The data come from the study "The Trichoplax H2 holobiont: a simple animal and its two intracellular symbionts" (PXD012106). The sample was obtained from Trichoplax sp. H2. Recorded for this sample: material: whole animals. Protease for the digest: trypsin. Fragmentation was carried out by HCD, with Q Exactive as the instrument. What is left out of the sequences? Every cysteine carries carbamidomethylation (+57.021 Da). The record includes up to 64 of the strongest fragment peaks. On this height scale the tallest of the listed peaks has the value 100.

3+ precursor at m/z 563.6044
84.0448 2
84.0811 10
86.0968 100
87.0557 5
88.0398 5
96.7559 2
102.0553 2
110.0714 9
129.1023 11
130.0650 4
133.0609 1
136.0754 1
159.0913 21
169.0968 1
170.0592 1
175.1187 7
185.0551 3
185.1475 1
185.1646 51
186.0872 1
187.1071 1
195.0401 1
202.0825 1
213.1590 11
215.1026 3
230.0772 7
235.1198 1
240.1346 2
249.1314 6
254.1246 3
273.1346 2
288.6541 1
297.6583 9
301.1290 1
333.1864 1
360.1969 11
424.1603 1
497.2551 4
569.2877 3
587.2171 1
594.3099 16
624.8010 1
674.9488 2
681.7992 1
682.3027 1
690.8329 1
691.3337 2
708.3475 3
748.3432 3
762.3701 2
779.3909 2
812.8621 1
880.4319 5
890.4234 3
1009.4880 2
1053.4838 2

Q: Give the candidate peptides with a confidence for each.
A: LVNDGHYQSDNISAR - 0.99

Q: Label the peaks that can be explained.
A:
- 175.1187: y1 +R
- 333.1864: y3 +SA
- 762.3701: y7
- 890.4234: y8 +Q
- 1053.4838: y9 +Y
- 681.7992: y12++ +DGH
- 213.1590: b2 +LV
- 185.1646: a2
- 202.0825: internal-ND-CO
- 230.0772: internal-ND
- 273.1346: internal-HY-CO
- 301.1290: internal-HY
- 84.0448: immonium Q-NH3
- 86.0968: immonium L/I
- 87.0557: immonium N
- 88.0398: immonium D
- 110.0714: immonium H
- 136.0754: immonium Y
- 682.3027: y12++ 13C
Apparently also in the isolation window: IVDNWEDNEKETANPHGQR, charge 4, m/z 563.76; its peaks: y3 360.1969, y4 497.2551, y5 594.3099, y6 708.3475, y7 779.3909, y8 880.4319